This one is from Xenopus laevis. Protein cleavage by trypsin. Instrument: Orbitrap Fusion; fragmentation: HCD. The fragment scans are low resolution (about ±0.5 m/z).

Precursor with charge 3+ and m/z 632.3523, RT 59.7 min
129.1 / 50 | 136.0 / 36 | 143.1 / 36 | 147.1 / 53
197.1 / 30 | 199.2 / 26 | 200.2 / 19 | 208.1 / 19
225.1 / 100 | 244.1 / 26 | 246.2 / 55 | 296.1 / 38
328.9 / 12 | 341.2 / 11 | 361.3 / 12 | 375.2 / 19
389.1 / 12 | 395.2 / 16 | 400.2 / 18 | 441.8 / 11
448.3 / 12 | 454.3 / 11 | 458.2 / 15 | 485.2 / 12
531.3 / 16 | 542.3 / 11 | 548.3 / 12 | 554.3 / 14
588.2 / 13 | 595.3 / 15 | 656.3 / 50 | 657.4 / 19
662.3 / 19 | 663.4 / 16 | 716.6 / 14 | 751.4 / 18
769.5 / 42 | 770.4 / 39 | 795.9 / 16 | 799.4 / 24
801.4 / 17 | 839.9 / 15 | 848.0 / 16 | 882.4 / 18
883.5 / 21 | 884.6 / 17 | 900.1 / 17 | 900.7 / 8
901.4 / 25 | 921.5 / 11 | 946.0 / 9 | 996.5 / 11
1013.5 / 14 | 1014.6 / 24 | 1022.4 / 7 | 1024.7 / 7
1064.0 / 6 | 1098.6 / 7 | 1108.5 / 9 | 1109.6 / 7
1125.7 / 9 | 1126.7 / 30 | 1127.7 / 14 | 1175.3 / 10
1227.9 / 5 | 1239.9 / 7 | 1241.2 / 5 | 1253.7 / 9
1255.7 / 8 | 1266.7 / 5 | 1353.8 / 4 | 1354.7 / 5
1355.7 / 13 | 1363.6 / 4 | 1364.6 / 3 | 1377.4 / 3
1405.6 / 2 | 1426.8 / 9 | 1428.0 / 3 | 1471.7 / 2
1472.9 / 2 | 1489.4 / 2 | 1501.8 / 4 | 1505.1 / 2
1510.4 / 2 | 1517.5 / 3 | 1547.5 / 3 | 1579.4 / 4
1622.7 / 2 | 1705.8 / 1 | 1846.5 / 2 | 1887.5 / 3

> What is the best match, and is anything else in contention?
- SHAVFNIILTHTLSDVK, secure, 99%

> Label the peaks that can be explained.
129.1	y1-H2O
147.1	y1
197.1	a2
225.1	b2
246.2	y2
296.1	b3
328.9	b6^2
361.3	y3
395.2	b4
400.2	y7^2
441.8	b8^2 or y8-H2O^2
448.3	y4
542.3	b5
656.3	b6
657.4	b6 isotope
662.3	y6
751.4	b7-H2O or y13^2
769.5	b7
799.4	y7
882.4	b8
883.5	y8-NH3
1013.5	y9
1126.7	y10
1127.7	y10 isotope
1239.9	y11
1353.8	y12

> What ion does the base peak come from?
The m/z 225.1 peak is b2, meaning the first 2 residues (SH), charge 1+.

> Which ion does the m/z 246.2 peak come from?
That peak, m/z 246.2, is y2: the last 2 residues (VK), charge 1+.

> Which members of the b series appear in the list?
b2, b3, b4, b5, b6, b7 and b8.

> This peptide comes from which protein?
Kinesin 13B (kif13b.L, B9UR70), residues 222 to 238; the same sequence is also encoded elsewhere (other genes: 1).